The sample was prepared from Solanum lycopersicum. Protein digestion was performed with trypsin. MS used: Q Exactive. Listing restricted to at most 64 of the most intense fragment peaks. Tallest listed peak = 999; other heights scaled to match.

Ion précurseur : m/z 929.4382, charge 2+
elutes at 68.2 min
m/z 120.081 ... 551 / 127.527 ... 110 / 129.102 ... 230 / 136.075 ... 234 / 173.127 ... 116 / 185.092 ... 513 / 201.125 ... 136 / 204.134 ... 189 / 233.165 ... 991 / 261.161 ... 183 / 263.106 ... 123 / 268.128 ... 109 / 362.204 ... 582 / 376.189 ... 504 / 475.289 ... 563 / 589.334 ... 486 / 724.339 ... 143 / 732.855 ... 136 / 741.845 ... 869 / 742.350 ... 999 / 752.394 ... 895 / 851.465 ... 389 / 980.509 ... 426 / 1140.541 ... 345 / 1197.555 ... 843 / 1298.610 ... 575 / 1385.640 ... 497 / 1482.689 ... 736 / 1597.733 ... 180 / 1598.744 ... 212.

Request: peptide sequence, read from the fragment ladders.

Precursor m/z 929.4382, charge 2+, neutral mass 1856.862 Da.

y series from the C-terminal end, starting value H2O + H+ (19.018):
y2 204.134: +185.116 = tentatively G + K, order unknown
y4 362.204: +158.070 = tentatively A + S, or G + T, order unknown
y5 475.289: +113.085 = L/I
y6 589.334: +114.045 = N
y7 752.394: +163.060 = Y
y8 851.465: +99.071 = V
y9 980.509: +129.044 = E
y10 1140.541: +160.032 = C(+57.02)
y11 1197.555: +57.014 = G
y12 1298.610: +101.055 = T
y13 1385.640: +87.030 = S
y14 1482.689: +97.049 = P
y15 1597.733: +115.044 = D
Beyond the last y ion, up to the whole peptide (MH+): 260.14 = tentatively F + L/I, or L/I + M(+15.99), order unknown

Stepping through the b ions from the N-terminus, beginning from a proton (1.007):
b2 261.161: +260.154 = tentatively F + L/I, order unknown
b3 376.189: +115.028 = D

Putting the steps together: [260.154 Da]DPSTGC(+57.02)EVYNL[158.070 Da][185.116 Da]. This is not a full sequence. L is written for L/I.

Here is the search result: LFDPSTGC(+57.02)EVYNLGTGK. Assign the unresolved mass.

The gap of 260.154 is LF, calculated 260.152.
The gap of 158.070 is GT, calculated 158.069.
The gap of 185.116 is GK, calculated 185.116.
Whole peptide: calculated 1856.861 Da, measured 1856.862.

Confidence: very strong, 99%
Interpreted peaks: 120.08 -> imm. F, 129.10 -> y1-H2O, 136.08 -> imm. Y, 185.09 -> internal PS, 204.13 -> y2, 233.17 -> a2, 261.16 -> b2, 362.20 -> y4, 376.19 -> b3, 475.29 -> y5, 589.33 -> y6, 732.86 -> y14-H2O++, 741.85 -> y14++, 742.35 -> y14++ 13C, 752.39 -> y7, 851.47 -> y8, 980.51 -> y9, 1140.54 -> y10, 1197.56 -> y11, 1298.61 -> y12, 1385.64 -> y13, 1482.69 -> y14, 1597.73 -> y15, 1598.74 -> y15 13C